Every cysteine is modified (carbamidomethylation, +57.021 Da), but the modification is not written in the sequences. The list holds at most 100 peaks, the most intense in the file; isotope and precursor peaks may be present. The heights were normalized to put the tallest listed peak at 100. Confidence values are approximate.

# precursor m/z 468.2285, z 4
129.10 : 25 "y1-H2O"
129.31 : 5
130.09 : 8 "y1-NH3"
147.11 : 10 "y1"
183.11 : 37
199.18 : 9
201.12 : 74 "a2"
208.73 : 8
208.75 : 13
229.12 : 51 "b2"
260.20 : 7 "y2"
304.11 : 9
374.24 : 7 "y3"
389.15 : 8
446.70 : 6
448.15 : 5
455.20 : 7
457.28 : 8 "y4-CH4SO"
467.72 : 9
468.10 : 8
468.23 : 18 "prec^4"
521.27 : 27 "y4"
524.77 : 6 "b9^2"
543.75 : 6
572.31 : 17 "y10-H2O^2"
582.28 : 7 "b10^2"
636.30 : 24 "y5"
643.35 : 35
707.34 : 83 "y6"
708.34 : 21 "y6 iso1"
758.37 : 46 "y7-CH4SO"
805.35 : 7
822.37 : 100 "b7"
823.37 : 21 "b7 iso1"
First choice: DLKAENLLLDADM(+15.99)NIK with a calcium ion in place of two protons (+37.947 Da); the site is not settled (prob. 90%)
Measured neutral mass: 1868.885 Da

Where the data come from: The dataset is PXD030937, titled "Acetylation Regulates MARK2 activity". Material from Homo sapiens was analysed. The sample: strain: 293A; material: immunopurified MARK2 gel band from transfected cells; genotype: MARK2-K82R (kinase inactive) overexpression. Proteins were proteolysed with trypsin. Instrument used: Q Exactive HF. Fragmentation used: HCD.